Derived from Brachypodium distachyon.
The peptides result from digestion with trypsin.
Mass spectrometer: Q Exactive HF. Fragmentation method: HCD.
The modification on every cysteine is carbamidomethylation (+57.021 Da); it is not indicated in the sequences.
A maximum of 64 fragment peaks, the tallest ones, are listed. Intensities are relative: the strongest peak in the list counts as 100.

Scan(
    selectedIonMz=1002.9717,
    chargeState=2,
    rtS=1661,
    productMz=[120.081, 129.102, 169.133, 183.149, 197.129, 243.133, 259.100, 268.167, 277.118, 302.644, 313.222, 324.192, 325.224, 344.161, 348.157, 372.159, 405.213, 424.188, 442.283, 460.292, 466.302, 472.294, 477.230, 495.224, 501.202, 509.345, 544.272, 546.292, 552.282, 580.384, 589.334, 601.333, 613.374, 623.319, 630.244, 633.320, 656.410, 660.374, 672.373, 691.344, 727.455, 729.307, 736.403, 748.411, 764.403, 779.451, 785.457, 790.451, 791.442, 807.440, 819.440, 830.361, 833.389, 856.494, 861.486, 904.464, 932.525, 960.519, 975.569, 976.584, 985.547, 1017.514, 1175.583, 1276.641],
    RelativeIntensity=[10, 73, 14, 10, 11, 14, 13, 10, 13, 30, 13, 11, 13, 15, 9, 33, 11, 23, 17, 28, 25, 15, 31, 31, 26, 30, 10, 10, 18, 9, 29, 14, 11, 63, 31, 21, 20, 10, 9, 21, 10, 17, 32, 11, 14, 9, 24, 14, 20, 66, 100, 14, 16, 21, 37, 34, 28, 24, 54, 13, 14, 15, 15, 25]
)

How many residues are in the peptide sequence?
19 amino acid residues.

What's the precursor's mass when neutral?
2003.929 Da, obtained as 2 × (m/z − 1.00728).

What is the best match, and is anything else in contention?
[Gln->pyro-Glu]-QM[Oxidation]IEEVTSALAAEGVSQDK (prob. 90%)

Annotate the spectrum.
mz,ion
129.102,y1-H2O
372.159,b3
630.244,b5
477.230,y4
501.202,b4
1276.641,y13
633.320,y6
729.307,b6
1175.583,y12
344.161,a3
1017.514,y10
830.361,b7

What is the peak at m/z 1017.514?
m/z: 1017.514 | Ion: y10 | Description: the last 10 residues (LAAEGVSQDK), charge 1+

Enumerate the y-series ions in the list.
y4, y6, y10, y12 and y13.